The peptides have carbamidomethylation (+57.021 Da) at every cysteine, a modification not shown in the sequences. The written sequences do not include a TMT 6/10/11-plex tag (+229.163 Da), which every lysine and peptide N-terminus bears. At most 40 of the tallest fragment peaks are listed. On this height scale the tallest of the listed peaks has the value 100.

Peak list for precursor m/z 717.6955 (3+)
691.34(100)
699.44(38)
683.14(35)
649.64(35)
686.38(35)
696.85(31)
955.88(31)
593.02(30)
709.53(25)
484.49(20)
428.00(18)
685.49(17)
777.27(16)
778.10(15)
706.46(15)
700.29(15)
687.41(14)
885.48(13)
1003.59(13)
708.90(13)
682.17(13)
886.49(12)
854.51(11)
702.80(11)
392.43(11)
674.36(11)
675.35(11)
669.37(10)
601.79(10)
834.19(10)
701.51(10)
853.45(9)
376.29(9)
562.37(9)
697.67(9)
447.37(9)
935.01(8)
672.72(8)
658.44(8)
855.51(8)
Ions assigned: 885.48 [y7], 593.02 [y10 2+ +ADI], 649.64 [y11 2+ +L], 686.38 [b4], 854.51 [b6 +PA], 706.46 [b11-H2O 2+], 658.44 [a4], 669.37 [b4-NH3 or b16 3+], 687.41 [b4 isotope]
Likeliest peptide: NIDNPALADIYTEHAHQ, very low

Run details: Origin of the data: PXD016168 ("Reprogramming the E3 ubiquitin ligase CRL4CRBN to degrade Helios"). Sample organism: Homo sapiens. Experimental condition: run type: fraction series; strain: Jurkat; material: cells; health: T-cell acute lymphoblastic leukemia cell line; time: 4 hours; tmt channels: vehicle (DMSO) x3, ALV1 1 µM, ALV2 1 µM; fraction: 15. Proteins were subjected to digestion with trypsin. Fragmentation: CID; instrument: Orbitrap Fusion Lumos. Low-resolution MS/MS; allow 0.5 m/z on fragment masses.